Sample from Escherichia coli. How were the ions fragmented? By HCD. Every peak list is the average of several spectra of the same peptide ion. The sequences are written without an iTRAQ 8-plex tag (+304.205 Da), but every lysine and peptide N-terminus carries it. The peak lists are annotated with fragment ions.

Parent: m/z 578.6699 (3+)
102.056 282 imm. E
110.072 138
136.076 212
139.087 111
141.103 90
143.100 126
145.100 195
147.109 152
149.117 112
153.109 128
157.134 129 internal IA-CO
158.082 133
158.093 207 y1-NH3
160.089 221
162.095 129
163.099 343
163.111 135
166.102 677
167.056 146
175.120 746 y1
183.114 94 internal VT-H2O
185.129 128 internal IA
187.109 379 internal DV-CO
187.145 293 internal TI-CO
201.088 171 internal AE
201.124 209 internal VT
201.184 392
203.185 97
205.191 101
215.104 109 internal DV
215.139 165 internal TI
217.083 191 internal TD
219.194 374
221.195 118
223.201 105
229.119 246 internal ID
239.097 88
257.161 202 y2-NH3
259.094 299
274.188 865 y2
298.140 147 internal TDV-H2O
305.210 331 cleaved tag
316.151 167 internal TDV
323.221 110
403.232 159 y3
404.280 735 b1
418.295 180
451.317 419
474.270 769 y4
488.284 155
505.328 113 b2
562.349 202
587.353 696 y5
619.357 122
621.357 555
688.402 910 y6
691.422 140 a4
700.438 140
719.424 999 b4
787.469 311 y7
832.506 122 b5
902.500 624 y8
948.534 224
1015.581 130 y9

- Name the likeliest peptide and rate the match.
  - VTDVIDVTIAEVR (prob. 0.99)

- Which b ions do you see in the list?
  b1, b2, b4 and b5.